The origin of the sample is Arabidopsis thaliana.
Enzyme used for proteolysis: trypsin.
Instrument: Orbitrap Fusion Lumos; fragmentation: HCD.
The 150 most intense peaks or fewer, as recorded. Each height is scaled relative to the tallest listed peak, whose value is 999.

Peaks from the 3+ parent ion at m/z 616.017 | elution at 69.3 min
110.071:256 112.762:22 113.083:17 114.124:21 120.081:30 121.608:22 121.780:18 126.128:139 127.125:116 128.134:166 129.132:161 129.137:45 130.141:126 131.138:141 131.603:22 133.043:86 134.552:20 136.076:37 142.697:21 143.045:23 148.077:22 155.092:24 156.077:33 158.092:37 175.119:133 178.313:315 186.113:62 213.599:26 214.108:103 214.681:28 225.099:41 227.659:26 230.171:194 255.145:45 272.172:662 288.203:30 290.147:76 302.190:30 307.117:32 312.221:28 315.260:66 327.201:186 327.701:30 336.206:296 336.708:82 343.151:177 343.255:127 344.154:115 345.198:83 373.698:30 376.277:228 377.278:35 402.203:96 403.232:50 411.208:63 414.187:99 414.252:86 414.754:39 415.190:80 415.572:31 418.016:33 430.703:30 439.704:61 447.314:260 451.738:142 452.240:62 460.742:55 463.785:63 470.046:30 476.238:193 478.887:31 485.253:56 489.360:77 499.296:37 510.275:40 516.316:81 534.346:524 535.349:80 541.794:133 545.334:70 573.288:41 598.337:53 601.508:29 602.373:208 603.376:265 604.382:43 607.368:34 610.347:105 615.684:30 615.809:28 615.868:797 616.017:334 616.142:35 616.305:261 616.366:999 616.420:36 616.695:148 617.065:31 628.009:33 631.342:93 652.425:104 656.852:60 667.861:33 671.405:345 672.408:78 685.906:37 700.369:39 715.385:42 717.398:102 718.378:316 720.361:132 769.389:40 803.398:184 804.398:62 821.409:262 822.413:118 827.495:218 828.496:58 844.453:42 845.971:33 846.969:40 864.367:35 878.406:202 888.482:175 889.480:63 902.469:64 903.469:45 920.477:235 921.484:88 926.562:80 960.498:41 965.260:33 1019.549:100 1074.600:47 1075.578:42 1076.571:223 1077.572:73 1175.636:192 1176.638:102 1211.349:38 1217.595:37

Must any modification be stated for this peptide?
Yes (a TMT 6/10/11-plex tag on the N-terminus and a TMT 6/10/11-plex tag on K13).

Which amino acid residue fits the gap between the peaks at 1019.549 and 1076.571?
The gap comes to 57.022. The residue that fits is glycine (G), residue mass 57.021.

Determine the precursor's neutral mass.
1845.029 Da, calculated as (m/z − 1.00728) × 3.

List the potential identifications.
(tmt)-DMPFTVVGVHSAK(tmt)
Confidence: 0.99

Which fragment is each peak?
{"110.071": "H immonium", "120.081": "F immonium", "126.128": "reporter", "127.125": "reporter", "128.134": "reporter", "129.132": "reporter", "129.137": "reporter", "130.141": "reporter", "131.138": "reporter", "225.099": "int HS", "230.171": "cleaved tag", "327.201": "y4-H2O²⁺", "327.701": "y4-H2O²⁺ 13C", "336.206": "y4²⁺", "336.708": "y4²⁺ 13C", "345.198": "b1", "376.277": "y1", "377.278": "y1 13C", "414.252": "y6²⁺", "414.754": "y6²⁺ 13C", "447.314": "y2", "463.785": "y7²⁺", "476.238": "b2", "534.346": "y3", "535.349": "y3 13C", "573.288": "b3", "610.347": "p-NH3³⁺", "616.017": "p³⁺", "656.852": "b10²⁺", "671.405": "y4", "672.408": "y4 13C", "685.906": "y11²⁺", "700.369": "b11²⁺", "720.361": "b4", "803.398": "b5-H2O", "804.398": "b5-H2O 13C", "821.409": "b5", "822.413": "b5 13C", "827.495": "y6", "828.496": "y6 13C", "902.469": "b6-H2O", "903.469": "b6-H2O 13C", "920.477": "b6", "921.484": "b6 13C", "926.562": "y7", "1019.549": "b7", "1076.571": "b8", "1077.572": "b8 13C", "1175.636": "b9", "1176.638": "b9 13C"}